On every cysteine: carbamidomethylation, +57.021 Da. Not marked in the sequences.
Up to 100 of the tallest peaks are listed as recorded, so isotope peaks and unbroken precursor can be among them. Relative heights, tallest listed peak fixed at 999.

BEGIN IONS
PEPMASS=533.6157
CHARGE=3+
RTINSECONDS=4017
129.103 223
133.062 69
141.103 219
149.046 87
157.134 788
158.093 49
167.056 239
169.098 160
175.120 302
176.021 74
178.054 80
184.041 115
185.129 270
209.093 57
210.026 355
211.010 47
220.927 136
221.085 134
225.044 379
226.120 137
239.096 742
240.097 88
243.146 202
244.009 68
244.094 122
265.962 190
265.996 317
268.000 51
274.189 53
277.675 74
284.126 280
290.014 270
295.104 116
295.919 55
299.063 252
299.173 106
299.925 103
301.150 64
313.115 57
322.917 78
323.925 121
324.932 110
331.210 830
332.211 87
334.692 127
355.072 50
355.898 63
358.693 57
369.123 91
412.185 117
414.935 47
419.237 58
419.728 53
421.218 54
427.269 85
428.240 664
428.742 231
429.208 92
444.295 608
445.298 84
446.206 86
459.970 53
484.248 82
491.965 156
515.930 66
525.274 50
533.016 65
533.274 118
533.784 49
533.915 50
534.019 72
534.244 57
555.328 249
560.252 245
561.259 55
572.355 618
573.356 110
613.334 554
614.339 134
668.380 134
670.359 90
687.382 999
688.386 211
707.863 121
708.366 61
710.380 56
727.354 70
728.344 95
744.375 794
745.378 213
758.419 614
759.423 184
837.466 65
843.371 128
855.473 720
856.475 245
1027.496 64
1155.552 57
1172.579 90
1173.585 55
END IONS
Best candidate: AINKGEMPADQLGVR
Estimated confidence: near certain, 99%
Precursor error: +0.4 ppm
Cleavages seen: 12 of 14
Neutral mass: 1597.825 Da
Order not fixed by the main ion series: A1-I2, G5-E6
Assignments:
y1	175.120
y2	274.189
y3	331.210
y4	444.295
y5	572.355
y6	687.382
y7	758.419
y8	855.473
y8^2	428.240
y11	1172.579
y13^2	707.863
b2	185.129
b3	299.173
b4	427.269
b6	613.334
b7	744.375
b8^2	421.218
b10	1027.496
b11	1155.552
y1-NH3	158.093
y5-NH3	555.328
y6-NH3	670.359
y8-H2O	837.466
y8-H2O^2	419.237
y8-NH3^2	419.728
b7-NH3	727.354
a2	157.134
int. PA-CO	141.103
int. PA	169.098
int. NK	243.146
int. DQ	244.094
int. PAD	284.126
int. PADQ	412.185
int. KGEM	446.206
y3 M+1	332.211
y8^2 M+1	428.742
y4 M+1	445.298
y5 M+1	573.356
b6 M+1	614.339
y6 M+1	688.386
y13^2 M+1	708.366
b7 M+1	745.378
y7 M+1	759.423
y8 M+1	856.475
y11 M+1	1173.585

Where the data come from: For digestion, trypsin was used. Which instrument? Q Exactive.